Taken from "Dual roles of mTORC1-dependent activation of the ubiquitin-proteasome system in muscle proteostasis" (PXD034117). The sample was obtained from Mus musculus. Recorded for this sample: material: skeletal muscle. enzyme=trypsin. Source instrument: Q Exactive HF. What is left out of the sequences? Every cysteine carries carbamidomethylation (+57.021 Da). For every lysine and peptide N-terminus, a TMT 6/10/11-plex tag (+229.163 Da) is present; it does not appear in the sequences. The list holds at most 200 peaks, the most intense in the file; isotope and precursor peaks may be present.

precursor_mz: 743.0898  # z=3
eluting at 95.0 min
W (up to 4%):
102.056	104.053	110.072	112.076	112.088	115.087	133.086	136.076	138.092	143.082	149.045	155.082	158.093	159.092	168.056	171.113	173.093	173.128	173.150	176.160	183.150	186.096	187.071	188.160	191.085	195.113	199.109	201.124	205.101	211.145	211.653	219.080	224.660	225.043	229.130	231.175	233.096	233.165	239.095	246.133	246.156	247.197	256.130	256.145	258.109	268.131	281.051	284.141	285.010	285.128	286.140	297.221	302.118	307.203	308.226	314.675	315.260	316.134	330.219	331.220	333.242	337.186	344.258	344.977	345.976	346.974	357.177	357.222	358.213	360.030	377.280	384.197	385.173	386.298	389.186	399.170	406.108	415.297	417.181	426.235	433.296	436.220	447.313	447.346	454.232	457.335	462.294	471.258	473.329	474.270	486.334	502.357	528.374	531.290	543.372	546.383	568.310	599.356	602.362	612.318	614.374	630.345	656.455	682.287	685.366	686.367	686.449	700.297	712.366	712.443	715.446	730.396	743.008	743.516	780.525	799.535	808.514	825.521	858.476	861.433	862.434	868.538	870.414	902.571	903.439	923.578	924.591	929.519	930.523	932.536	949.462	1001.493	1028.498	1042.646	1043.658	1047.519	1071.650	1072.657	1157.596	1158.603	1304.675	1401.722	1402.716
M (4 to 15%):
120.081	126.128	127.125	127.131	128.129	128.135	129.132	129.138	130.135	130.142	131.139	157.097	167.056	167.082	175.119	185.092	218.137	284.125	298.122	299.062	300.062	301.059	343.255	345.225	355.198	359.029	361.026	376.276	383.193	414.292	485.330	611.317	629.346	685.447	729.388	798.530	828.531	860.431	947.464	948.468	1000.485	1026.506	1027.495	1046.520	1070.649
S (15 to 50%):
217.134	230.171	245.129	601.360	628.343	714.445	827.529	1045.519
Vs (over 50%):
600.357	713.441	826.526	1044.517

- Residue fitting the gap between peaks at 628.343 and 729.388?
  The match is threonine (T): gap 101.045, residue mass 101.048.

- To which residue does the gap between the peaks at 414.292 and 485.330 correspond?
  The residue mass of alanine (A) is 71.037, which matches the gap of 71.038.

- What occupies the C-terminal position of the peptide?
  Arginine, R.

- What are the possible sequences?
  1. LAADLLPFIPSMTPGEVAR | high, 99%

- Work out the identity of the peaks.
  {"102.056": "immonium E", "104.053": "immonium M", "112.088": "immonium R-NH3", "115.087": "int AA-CO", "120.081": "immonium F", "126.128": "reporter", "127.125": "reporter", "127.131": "reporter", "128.129": "reporter", "128.135": "reporter", "129.132": "reporter", "129.138": "reporter", "130.135": "reporter", "130.142": "reporter", "131.139": "reporter", "143.082": "int AA", "155.082": "int PG", "157.097": "int PS-CO", "158.093": "y1-NH3", "167.082": "int PS-H2O", "171.113": "int VA", "175.119": "y1", "183.150": "int LP-CO", "185.092": "int PS", "186.096": "int PS+i", "187.071": "int AD", "191.085": "int SM-CO", "199.109": "int TP", "205.101": "int MT-CO", "211.145": "int LP", "217.134": "int PF-CO", "218.137": "int PF-CO+i", "219.080": "int SM", "229.130": "y2-NH3", "230.171": "cleaved tag", "231.175": "cleaved tag+i", "233.096": "int MT", "245.129": "int PF", "246.133": "int PF+i", "246.156": "y2", "256.130": "int TPG", "258.109": "int AAD", "268.131": "int GEV-H2O", "284.125": "int PGE", "285.128": "int PGE+i", "286.140": "int GEV", "298.122": "int PSM-H2O", "314.675": "y6²⁺", "315.260": "a1", "316.134": "int PSM", "343.255": "b1", "344.258": "b1+i", "345.225": "y3", "357.177": "int GEVA", "358.213": "int LPF", "383.193": "int PGEV", "384.197": "int PGEV+i", "385.173": "int TPGE", "386.298": "a2", "414.292": "b2", "415.297": "b2+i", "417.181": "int PSMT", "454.232": "int PGEVA", "457.335": "a3", "474.270": "y4", "485.330": "b3", "486.334": "b3+i", "531.290": "y5", "600.357": "b4", "601.360": "b4+i", "602.362": "b4+2i", "611.317": "y6-NH3", "612.318": "y6-NH3+i", "628.343": "y6", "629.346": "y6+i", "630.345": "y6+2i", "685.447": "a5", "686.449": "a5+i", "712.366": "y7-NH3", "713.441": "b5", "714.445": "b5+i", "715.446": "b5+2i", "729.388": "y7", "730.396": "y7+i", "798.530": "a6", "799.535": "a6+i", "808.514": "b6-H2O", "826.526": "b6", "827.529": "b6+i", "828.531": "b6+2i", "860.431": "y8", "861.433": "y8+i", "862.434": "y8+2i", "923.578": "b7", "947.464": "y9", "948.468": "y9+i", "1026.506": "y10-H2O", "1027.495": "y10-NH3", "1028.498": "y10-NH3+i", "1042.646": "a8", "1043.658": "a8+i", "1044.517": "y10", "1045.519": "y10+i", "1046.520": "y10+2i", "1047.519": "y10+3i", "1070.649": "b8", "1071.650": "b8+i", "1072.657": "b8+2i", "1157.596": "y11", "1158.603": "y11+i", "1304.675": "y12", "1401.722": "y13", "1402.716": "y13+i"}

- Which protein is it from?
  FAST kinase domain-containing protein 4 (Tbrg4, Q91YM4), residues 314 to 332.

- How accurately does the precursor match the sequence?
  Error +8.5 ppm vs. calculated m/z 743.0834.

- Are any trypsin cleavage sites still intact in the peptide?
  No, none.